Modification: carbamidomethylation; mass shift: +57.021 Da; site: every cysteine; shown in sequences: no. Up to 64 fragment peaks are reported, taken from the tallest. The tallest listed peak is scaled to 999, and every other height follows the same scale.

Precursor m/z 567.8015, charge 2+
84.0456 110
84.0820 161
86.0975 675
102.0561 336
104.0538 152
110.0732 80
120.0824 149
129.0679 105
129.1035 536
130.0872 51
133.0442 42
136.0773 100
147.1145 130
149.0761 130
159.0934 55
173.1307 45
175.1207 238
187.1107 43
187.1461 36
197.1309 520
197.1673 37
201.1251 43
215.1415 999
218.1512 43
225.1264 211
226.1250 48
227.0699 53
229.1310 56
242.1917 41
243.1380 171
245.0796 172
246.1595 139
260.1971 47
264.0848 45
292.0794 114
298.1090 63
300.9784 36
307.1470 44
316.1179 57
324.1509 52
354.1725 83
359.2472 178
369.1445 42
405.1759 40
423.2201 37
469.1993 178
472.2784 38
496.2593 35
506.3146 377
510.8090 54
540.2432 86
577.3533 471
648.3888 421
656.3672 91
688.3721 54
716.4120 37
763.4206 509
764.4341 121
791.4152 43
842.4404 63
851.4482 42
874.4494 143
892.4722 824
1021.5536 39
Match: EIEDAAFLAR, probability 99%
Explained intensity: 66%
Measured neutral mass: 1133.588 Da
Termini: one end was not made by the enzyme
Stretches of unproven order: E1-I2
Assignments:
84.05,imm(E-H2O)
86.10,imm(L/I)
102.06,a1
120.08,imm(F)
175.12,y1
215.14,a2
225.13,b2-H2O
227.07,int. ED-H2O
229.13,y2-NH3
243.14,b2
245.08,int. ED
246.16,y2
298.11,int. EDA-H2O
316.12,int. EDA
354.17,b3-H2O
359.25,y3
469.20,b4-H2O
506.31,y4
540.24,b5-H2O
577.35,y5
648.39,y6
763.42,y7
874.45,y8-H2O
892.47,y8

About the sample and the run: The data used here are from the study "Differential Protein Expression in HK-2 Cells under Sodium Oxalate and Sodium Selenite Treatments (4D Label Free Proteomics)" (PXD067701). Sample source (organism): Homo sapiens. Experimental condition: strain: HK-2; material: cells. The digesting enzyme was trypsin. Acquired on Q Exactive with HCD.